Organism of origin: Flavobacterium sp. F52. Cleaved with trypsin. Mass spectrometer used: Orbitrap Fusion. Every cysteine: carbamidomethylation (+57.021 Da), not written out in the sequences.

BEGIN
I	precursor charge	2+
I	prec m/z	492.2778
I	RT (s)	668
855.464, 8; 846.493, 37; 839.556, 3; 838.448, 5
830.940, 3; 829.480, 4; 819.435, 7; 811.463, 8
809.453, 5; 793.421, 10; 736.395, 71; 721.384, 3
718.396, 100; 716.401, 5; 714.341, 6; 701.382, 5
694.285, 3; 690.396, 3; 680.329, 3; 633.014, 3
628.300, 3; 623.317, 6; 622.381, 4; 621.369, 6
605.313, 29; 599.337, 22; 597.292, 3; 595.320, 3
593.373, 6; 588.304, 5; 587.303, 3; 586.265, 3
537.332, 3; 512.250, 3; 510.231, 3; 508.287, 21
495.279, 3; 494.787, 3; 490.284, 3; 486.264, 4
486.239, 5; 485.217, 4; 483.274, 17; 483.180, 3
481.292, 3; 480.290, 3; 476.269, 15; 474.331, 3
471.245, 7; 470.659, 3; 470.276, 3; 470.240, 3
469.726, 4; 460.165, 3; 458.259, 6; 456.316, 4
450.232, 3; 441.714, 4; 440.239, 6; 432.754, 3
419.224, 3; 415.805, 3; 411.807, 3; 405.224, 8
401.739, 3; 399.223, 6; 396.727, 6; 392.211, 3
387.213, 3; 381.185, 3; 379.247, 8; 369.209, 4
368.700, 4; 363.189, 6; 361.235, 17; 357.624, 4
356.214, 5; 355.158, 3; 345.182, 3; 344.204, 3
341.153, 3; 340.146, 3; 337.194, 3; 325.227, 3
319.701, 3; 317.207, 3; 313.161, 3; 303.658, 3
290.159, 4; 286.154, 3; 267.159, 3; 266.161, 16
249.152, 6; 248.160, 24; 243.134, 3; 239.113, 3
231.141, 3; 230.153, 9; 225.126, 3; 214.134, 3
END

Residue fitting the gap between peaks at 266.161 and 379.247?
A gap of 113.086 fits leucine or isoleucine (L/I), residue mass 113.084.

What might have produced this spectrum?
HKIEIDTK, probability 99%

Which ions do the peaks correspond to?
248.160: y2
363.189: y3
476.269: y4
605.313: y5
718.396: y6
846.493: y7
266.161: b2
379.247: b3
508.287: b4
621.369: b5
736.395: b6
368.700: b6(2+)
419.224: b7(2+)
230.153: y2-H2O
458.259: y4-H2O
587.303: y5-H2O
361.235: b3-H2O
819.435: b7-H2O
480.290: a4
593.373: a5
483.274: prec-H2O(2+)
243.134: internal IE
356.214: internal IEI
471.245: internal IEID

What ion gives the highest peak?
m/z 718.396: y6, the last 6 residues (IEIDTK), charge 1+.